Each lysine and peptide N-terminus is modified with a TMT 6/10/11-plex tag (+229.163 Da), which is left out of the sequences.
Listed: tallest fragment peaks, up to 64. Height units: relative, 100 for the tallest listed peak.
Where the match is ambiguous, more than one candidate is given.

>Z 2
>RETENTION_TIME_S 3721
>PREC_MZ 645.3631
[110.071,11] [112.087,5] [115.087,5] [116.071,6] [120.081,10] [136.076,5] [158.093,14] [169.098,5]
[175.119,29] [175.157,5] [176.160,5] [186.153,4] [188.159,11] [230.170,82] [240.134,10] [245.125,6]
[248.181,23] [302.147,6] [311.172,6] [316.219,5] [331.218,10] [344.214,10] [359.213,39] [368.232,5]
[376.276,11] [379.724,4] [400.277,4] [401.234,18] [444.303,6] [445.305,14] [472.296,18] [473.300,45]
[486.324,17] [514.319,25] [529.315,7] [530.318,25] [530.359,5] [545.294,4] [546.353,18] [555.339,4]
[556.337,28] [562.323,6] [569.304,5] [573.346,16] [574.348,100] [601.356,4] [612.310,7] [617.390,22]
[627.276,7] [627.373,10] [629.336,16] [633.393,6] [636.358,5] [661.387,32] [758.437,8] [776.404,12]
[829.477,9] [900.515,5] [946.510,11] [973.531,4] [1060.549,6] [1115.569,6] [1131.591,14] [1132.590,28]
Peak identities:
112.087,Imm-R-NH3
120.081,Imm-F
158.093,y1-NH3
175.119,y1
230.170,whole tag
240.134,PAA internal
245.125,y2-NH3
302.147,y3-NH3
311.172,PAAA internal
316.219,a1
344.214,b1
401.234,b2
486.324,a3
514.319,b3
612.310,y7-NH3
629.336,y7
633.393,a4
636.358,precursor-H2O++
661.387,b4
758.437,b5
776.404,y8
829.477,b6
900.515,b7
946.510,y10
Best hit: NGIFPAAAGSR
Certainty: almost certain
Other contenders: none
Mods: only the fixed ones
Elemental formula: C54[13C]4H93N16[15N]O16
Mass error: +2.0 ppm
Backbone bonds with an ion: 8 of 10
From protein: ADP-ribosylation factor-like protein 6-interacting protein 6 (ARL6IP6, Q8N6S5)
Species: Homo sapiens
Precursor neutral mass: 1288.712 Da

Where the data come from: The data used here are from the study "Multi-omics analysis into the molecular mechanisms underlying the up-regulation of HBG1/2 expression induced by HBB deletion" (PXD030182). This one is from Homo sapiens. The sample: strain: HUDEP2; material: cells; mixed conditions: wild type and HBB knockout. The enzyme used for digestion was trypsin. MS2 spectra: HCD, acquired on LTQ Orbitrap.